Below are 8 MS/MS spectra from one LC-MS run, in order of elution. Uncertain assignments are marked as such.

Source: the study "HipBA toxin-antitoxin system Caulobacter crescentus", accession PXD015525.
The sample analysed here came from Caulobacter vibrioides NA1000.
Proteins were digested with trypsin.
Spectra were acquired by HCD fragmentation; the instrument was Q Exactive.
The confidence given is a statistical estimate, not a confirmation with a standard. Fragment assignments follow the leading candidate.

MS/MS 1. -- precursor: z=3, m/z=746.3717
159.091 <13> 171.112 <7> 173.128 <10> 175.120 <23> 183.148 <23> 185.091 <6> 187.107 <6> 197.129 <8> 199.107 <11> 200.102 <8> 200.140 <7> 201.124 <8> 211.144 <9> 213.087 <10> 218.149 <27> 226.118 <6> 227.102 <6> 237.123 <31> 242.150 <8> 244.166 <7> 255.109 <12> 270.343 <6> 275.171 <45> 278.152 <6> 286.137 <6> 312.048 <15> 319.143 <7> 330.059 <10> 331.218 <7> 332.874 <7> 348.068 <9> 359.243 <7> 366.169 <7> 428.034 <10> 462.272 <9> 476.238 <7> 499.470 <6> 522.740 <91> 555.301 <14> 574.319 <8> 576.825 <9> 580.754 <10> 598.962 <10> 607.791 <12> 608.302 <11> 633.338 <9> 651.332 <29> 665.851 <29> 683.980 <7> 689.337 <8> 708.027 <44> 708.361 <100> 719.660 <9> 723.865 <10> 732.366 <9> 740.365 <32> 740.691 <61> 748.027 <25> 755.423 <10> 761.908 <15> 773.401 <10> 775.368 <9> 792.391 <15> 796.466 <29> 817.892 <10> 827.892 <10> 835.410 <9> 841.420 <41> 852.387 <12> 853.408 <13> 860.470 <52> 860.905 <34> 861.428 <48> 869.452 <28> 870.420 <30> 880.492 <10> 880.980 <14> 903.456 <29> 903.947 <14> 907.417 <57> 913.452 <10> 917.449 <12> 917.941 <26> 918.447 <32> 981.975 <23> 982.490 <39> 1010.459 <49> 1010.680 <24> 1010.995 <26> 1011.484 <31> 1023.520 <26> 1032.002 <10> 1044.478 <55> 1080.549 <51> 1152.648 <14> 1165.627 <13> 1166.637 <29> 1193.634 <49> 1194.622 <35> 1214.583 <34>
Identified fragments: y2 218.149, y3 275.171, y6 574.319, y7 792.391, y8 907.417, y9 1044.478, y9 2+ 522.740, y11 1214.583, y11 2+ 607.791, y12 2+ 689.337, y15 2+ 853.408, y18 3+ 708.027, b5 633.338, b7 860.470, b8 1023.520, b9 1080.549, b10 1193.634, b11 2+ 665.851, b14 2+ 860.905, b15 2+ 917.449, b16 2+ 981.975, y2-H2O 200.140, y2-NH3 201.124, y7-NH3 775.368, y16-H2O 2+ 917.941, y16-NH3 2+ 918.447, b2-NH3 255.109, b14-NH3 2+ 852.387, p-H2O 3+ 740.365, p-NH3 3+ 740.691, internal GL 171.112, Imm-W 159.091, y18 3+ isotope 708.361
Assignment: DRIFTNLYGLHDW(+31.99)GLEGAK
Assignment confidence: 0.90
Monoisotopic mass: 2236.0913 Da

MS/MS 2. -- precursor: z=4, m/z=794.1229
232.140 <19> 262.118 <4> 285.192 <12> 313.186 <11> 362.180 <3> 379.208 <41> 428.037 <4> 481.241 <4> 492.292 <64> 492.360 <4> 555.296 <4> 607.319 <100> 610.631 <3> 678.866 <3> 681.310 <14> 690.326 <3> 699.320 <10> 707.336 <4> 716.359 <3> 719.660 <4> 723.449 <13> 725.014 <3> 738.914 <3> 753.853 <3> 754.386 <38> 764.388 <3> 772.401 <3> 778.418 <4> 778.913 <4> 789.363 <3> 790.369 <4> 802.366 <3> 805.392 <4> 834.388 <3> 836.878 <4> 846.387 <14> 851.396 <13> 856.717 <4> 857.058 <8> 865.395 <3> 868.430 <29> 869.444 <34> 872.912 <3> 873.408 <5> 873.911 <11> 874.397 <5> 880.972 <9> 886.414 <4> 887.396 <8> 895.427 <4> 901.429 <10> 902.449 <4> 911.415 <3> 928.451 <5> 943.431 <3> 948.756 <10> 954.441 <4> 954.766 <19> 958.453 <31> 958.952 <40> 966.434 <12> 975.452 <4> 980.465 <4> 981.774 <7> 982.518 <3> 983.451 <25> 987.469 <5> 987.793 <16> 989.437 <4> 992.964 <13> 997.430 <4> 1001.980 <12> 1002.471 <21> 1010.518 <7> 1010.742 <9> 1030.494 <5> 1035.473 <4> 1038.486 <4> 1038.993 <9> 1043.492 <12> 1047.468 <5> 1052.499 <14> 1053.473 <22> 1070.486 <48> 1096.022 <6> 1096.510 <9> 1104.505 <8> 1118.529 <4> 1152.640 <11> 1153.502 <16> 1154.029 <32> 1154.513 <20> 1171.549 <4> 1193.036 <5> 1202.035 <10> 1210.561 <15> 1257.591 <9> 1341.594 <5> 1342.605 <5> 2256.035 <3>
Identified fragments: y2 232.140, y3 379.208, y4 492.292, y5 607.319, y6 754.386, y7 868.430, y8 983.451, y9 1070.486, y10 1171.549, y16 2+ 958.952, y24 3+ 954.441, y25 3+ 987.469, b4 313.186, b12 1257.591, b13 2+ 707.336, b15 2+ 872.912, b16 2+ 901.429, b17 2+ 958.453, b18 2+ 1001.980, b19 2+ 1052.499, b20 2+ 1096.022, b22 2+ 1210.561, b24 2+ 1341.594, y3-NH3 362.180, y7-NH3 851.396, y8-NH3 966.434, y9-NH3 1053.473, y10-NH3 1154.513, b6-NH3 481.241, b18-H2O 2+ 992.964, b19-H2O 2+ 1043.492, b22-NH3 2+ 1202.035, a4 285.192, internal NF 262.118, b15 2+ isotope 873.408
Assignment: GGVVNAFDREPDRW(+31.99)LGNSTSDNFDLFGR
Assignment confidence: 0.85
Not ruled out: other, probability 0.15
Monoisotopic mass: 3172.4599 Da

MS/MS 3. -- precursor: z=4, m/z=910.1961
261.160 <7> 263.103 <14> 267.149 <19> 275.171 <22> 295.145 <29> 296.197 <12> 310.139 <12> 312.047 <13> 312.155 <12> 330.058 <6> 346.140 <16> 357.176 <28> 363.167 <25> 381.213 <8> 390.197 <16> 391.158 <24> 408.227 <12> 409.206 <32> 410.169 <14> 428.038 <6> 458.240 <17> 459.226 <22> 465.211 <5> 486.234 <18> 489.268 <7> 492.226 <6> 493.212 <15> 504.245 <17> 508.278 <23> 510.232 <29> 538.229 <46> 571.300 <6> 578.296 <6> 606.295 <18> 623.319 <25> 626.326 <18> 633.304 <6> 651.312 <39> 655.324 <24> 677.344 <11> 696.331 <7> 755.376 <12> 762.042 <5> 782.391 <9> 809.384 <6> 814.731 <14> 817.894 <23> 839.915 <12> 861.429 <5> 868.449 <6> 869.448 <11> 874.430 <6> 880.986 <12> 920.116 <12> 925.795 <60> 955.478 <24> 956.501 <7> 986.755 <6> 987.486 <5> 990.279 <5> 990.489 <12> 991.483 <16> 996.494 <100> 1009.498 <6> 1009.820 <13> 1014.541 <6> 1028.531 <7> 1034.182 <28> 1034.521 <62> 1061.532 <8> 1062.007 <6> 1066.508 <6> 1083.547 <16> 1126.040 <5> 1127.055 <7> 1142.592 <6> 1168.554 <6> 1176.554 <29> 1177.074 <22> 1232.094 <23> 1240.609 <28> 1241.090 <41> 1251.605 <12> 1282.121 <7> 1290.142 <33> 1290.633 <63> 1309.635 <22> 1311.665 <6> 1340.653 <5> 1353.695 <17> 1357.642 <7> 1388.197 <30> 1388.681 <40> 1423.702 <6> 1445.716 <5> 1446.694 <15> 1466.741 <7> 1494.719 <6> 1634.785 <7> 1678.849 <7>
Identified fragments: y3 275.171, y4 390.197, y5 489.268, y6 626.326, y7 755.376, y8 868.449, y9 955.478, y10 1083.547, y12 1309.635, y12 2+ 655.324, y13 1423.702, y16 1634.785, y16 2+ 817.894, y17 2+ 874.430, y19 2+ 1061.532, y20 2+ 1126.040, y21 2+ 1176.554, y22 2+ 1240.609, y23 2+ 1290.142, y25 2+ 1388.197, y25 3+ 925.795, y26 2+ 1445.716, y27 3+ 996.494, y28 3+ 1034.182, b4 391.158, b5 538.229, b6 651.312, y10-NH3 1066.508, y16-NH3 2+ 809.384, y22-NH3 2+ 1232.094, b6-H2O 633.304, a4 363.167, a5 510.232, a6 623.319, internal FL 261.160, internal DF 263.103, internal FF-CO 267.149, internal FF 295.145, internal PVV 296.197, internal PDP 310.139, internal DPV 312.155, internal FFL 408.227, internal PDPV 409.206, internal DFF 410.169, internal PDPVV 508.278, y28 3+ isotope 1034.521, y23 2+ isotope 1290.633
Assignment: GADFFLPDPVVQTEW(+31.99)RLPGGNPEQSIEHVDAGK
Assignment confidence: 0.85
Not ruled out: other, probability 0.15
Monoisotopic mass: 3636.7485 Da

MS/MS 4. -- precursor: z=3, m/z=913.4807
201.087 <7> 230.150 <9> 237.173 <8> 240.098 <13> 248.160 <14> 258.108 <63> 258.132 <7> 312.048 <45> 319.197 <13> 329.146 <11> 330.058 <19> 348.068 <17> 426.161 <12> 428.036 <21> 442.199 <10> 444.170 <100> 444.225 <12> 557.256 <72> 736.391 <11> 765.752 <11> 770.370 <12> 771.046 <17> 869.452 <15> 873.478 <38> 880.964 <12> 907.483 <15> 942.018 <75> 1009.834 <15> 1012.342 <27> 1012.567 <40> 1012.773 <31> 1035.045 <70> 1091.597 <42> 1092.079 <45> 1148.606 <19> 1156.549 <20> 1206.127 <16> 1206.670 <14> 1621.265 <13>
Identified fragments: y2 248.160, y3 319.197, y16 2+ 873.478, y17 2+ 942.018, y18 2+ 1035.045, y19 2+ 1091.597, b2 258.108, b3 329.146, b4 444.170, b5 557.256, y2-H2O 230.150, b2-H2O 240.098, b4-H2O 426.161, p-H2O 3+ 907.483, internal EA 201.087
Assignment: (+27.99)-TQADILWHASNLYRLPAQEALATK
Assignment confidence: 0.40
Not ruled out: other, probability 0.60

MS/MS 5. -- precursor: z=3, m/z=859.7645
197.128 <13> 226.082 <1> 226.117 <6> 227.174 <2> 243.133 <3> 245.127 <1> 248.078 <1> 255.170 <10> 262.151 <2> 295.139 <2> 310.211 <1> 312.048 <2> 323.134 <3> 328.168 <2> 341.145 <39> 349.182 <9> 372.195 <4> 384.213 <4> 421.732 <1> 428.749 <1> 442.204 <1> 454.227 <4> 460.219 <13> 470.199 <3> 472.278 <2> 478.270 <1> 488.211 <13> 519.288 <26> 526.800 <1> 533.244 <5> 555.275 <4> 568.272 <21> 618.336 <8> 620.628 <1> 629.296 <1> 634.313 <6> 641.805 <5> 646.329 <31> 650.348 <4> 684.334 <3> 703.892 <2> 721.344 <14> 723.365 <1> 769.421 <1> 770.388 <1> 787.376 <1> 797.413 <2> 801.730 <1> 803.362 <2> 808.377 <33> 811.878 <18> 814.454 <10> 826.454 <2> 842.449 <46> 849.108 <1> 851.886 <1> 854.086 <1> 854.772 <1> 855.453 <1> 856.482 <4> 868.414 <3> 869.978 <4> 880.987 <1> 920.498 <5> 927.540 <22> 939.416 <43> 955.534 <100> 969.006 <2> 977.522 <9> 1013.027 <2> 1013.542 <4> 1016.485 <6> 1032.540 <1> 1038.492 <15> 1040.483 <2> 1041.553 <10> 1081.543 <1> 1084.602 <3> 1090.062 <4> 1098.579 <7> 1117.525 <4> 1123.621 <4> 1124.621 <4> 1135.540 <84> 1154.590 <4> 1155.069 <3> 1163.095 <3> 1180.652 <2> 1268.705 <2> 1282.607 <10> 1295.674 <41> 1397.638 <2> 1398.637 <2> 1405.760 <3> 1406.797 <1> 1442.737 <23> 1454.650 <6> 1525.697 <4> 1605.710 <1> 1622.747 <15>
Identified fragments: y2 262.151, y3 349.182, y5 519.288, y6 634.313, y7 721.344, y8 808.377, y9 939.416, y10 1038.492, y11 1135.540, y11 2+ 568.272, y12 1282.607, y12 2+ 641.805, y13 1397.638, y14 1454.650, y15 1525.697, y16 1622.747, y16 2+ 811.878, y17 2+ 868.414, b4 533.244, b5 646.329, b6 2+ 372.195, b7 842.449, b7 2+ 421.732, b8 955.534, b8 2+ 478.270, b9 2+ 526.800, b10 1123.621, b11 1180.652, b12 1295.674, b13 1442.737, y2-NH3 245.127, y11-H2O 1117.525, y16-NH3 1605.710, y16-NH3 2+ 803.362, b5-NH3 629.296, a5 618.336, a7 814.454, a8 927.540, p-NH3 3+ 854.086, internal PV 197.128, internal PAG 226.117, internal LPV 310.211, internal PVM 328.168, internal PAGD 341.145, internal PAGDF 488.211, b10 isotope 1124.621, y13 isotope 1398.637
Assignment: (+27.99)-SRFNLPVLPAGDFPVMSSDGLSSR
Assignment confidence: 0.60
Not ruled out: S(+27.99)RFNLPVLPAGDFPVMSSDGLSSR, probability 0.05; other, probability 0.35

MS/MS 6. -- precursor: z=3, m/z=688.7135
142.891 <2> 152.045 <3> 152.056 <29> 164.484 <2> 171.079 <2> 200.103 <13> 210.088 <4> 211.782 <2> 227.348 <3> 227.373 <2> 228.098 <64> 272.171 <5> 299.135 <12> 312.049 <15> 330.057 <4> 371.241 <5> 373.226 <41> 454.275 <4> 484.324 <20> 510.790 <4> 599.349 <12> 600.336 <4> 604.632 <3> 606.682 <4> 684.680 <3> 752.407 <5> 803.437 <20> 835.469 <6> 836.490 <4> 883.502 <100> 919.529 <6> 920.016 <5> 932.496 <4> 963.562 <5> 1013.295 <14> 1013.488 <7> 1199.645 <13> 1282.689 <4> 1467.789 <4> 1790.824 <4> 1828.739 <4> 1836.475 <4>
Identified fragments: y2 272.171, y3 371.241, y4 484.324, y5 599.349, y7 803.437, y8 932.496, y11 1199.645, y16 2+ 883.502, b2 228.098, b3 299.135, b7 752.407, b2-H2O 210.088, a2 200.103, internal PSLR 454.275
Assignment: (+27.99)-AQAPSLRIPGLEGFDIVPR
Assignment confidence: 0.90
Monoisotopic mass: 2063.1164 Da

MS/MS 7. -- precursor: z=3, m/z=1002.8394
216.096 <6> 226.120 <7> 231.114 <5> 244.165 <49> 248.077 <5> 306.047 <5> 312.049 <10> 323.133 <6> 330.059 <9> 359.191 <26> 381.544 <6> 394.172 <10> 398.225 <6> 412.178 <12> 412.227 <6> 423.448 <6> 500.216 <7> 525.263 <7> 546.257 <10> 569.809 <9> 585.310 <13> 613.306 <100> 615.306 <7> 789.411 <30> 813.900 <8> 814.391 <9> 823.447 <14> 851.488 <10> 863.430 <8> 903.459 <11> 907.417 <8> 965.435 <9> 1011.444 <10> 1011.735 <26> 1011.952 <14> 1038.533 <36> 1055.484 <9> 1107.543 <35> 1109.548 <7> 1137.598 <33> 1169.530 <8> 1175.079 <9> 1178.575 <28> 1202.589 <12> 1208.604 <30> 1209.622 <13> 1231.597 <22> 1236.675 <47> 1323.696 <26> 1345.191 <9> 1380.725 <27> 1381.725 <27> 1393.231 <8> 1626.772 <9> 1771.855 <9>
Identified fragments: y2 244.165, y3 359.191, y7 789.411, y8 903.459, y10 1107.543, y11 1208.604, y15 1626.772, y15 2+ 813.900, b3 500.216, b4 613.306, b6 823.447, b6 2+ 412.227, b8 1038.533, b9 1137.598, b10 1236.675, b11 1323.696, b12 1380.725, b20 2+ 1109.548, a4 585.310, internal SQ 216.096, internal PYAVD 546.257, b12 isotope 1381.725
Assignment: (+27.99)-REWLPLSQVVSGPTGYTGFNPYAVDPK
Assignment confidence: 0.70
Not ruled out: other, probability 0.30

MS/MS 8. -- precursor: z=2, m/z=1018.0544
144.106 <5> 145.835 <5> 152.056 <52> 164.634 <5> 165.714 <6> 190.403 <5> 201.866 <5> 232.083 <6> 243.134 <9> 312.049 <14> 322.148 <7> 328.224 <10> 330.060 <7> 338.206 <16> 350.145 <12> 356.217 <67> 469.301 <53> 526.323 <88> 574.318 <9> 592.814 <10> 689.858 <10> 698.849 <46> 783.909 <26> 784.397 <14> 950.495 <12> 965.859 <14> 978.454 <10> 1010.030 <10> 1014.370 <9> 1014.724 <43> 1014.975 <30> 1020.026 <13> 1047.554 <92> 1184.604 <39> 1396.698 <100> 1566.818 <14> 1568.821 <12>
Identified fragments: y9 950.495, y10 1047.554, y11 1184.604, y11 2+ 592.814, y13 1396.698, y13 2+ 698.849, y15 1566.818, y15 2+ 783.909, b2 243.134, b3 356.217, b4 469.301, b5 526.323, y13-H2O 2+ 689.858, b3-H2O 338.206, a3 328.224, internal PDH 350.145
Assignment: (+27.99)-ITLLGLPDHPGVSSQIFGR
Assignment confidence: 0.40
Not ruled out: other, probability 0.60